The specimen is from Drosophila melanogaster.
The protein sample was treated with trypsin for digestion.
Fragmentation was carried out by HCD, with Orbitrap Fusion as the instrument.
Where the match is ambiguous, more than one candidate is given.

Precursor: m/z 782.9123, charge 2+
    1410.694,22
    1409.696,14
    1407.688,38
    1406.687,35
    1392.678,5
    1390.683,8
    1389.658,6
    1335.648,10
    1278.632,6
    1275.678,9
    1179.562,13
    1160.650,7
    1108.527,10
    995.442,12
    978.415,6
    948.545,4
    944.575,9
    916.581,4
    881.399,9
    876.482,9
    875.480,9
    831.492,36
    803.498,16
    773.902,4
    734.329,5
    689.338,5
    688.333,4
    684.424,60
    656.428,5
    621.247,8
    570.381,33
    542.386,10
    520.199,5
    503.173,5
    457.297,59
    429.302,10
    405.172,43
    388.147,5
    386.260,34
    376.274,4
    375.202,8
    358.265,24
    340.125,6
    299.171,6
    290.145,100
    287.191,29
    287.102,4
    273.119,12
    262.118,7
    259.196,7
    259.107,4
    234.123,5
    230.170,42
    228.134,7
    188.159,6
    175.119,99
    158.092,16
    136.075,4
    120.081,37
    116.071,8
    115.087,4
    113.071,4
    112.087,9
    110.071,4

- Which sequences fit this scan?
  (tmt)-GVAINFITDDDR
Posterior probability: 0.99

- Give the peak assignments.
  112.087 R-NH3 immonium, 120.081 F immonium, 158.092 y1-NH3, 175.119 y1, 228.134 internal IN, 230.170 whole tag, 234.123 internal NF-CO, 259.196 a1, 262.118 internal NF, 273.119 y2-NH3, 287.191 b1, 290.145 y2, 299.171 internal AIN, 358.265 a2, 375.202 internal INF, 386.260 b2, 388.147 y3-NH3, 405.172 y3, 429.302 a3, 457.297 b3, 503.173 y4-NH3, 520.199 y4, 542.386 a4, 570.381 b4, 621.247 y5, 656.428 a5, 684.424 b5, 734.329 y6, 773.902 prec-H2O²⁺, 803.498 a6, 831.492 b6, 881.399 y7, 916.581 a7, 944.575 b7, 978.415 y8-NH3, 995.442 y8, 1108.527 y9, 1160.650 b9, 1179.562 y10, 1275.678 b10, 1278.632 y11

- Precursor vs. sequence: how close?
  We calculate m/z 782.9121, so the error is +0.3 ppm.

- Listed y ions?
  y1, y2, y3, y4, y5, y6, y7, y8, y9, y10 and y11.

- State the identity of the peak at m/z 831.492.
  m/z 831.492 is b6: the first 6 residues (GVAINF), charge 1+.